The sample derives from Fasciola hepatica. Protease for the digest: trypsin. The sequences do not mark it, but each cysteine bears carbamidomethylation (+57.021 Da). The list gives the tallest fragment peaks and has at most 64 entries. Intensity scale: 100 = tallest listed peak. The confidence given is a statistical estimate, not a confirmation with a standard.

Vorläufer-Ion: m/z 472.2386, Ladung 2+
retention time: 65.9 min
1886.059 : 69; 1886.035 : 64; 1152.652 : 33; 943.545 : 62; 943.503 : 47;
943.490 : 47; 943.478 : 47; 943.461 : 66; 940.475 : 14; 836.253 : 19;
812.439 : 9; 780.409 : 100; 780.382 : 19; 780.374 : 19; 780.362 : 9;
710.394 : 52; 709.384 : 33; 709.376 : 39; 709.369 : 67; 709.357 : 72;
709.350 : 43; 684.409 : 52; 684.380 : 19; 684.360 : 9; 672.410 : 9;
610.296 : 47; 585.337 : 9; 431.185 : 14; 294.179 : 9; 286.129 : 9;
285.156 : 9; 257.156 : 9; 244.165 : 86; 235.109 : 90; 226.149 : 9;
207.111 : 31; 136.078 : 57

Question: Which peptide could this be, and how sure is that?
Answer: YAVNAMFK
Estimated confidence: confident, 99%

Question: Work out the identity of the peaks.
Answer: 136.078 (Imm-Y) | 207.111 (a2) | 235.109 (b2) | 285.156 (int(AVN)) | 294.179 (y2) | 431.185 (b4-NH3) | 610.296 (y5) | 709.369 (y6) | 780.409 (y7)

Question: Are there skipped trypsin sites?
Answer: No.

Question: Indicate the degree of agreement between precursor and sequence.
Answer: Calculated m/z: 472.2389; error: -0.7 ppm.